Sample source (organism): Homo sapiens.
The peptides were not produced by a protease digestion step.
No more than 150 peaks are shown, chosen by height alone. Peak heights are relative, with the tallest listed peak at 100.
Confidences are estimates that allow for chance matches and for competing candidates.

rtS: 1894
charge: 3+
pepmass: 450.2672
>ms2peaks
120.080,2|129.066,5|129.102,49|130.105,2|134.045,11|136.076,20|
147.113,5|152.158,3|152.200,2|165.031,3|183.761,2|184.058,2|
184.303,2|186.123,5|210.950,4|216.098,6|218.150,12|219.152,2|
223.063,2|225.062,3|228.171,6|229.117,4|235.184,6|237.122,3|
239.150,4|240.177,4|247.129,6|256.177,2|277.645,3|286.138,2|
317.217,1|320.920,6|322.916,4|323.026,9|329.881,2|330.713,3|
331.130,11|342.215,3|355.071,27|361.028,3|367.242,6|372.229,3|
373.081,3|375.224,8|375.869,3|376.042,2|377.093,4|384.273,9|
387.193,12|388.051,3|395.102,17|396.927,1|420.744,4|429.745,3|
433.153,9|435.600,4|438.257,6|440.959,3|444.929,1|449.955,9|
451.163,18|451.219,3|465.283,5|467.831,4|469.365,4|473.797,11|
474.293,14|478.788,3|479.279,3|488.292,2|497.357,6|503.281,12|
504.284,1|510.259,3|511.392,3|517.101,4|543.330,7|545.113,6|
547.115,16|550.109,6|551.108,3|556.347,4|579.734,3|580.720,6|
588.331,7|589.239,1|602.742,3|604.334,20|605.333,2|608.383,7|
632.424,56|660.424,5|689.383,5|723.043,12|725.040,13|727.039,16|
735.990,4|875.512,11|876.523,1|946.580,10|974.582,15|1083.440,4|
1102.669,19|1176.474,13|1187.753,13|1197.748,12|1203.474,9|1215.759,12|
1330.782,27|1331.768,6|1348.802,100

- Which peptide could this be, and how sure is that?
  VRKIYTNVKID - strong, 90%

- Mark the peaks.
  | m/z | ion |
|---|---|
| 120.080 | b2-NH3 2+ |
| 134.045 | y1 |
| 136.076 | immonium Y |
| 229.117 | y2-H2O |
| 239.150 | b2-NH3 |
| 240.177 | b4-H2O 2+ |
| 247.129 | y2 |
| 256.177 | b2 |
| 330.713 | b5 2+ |
| 342.215 | internal-NVK |
| 367.242 | b3-NH3 |
| 372.229 | b6-H2O 2+ |
| 375.224 | y3 |
| 384.273 | b3 |
| 429.745 | b7-NH3 2+ |
| 438.257 | b7 2+ |
| 474.293 | y4 |
| 478.788 | b8-H2O 2+ |
| 479.279 | b8-NH3 2+ |
| 497.357 | b4 |
| 543.330 | b9-NH3 2+ |
| 588.331 | y5 |
| 608.383 | b10 2+ |
| 632.424 | a5 |
| 660.424 | b5 |
| 689.383 | y6 |
| 875.512 | b7 |
| 876.523 | b7 iso1 |
| 946.580 | a8 |
| 974.582 | b8 |
| 1102.669 | b9 |
| 1197.748 | b10-H2O |
| 1215.759 | b10 |
| 1348.802 | parent |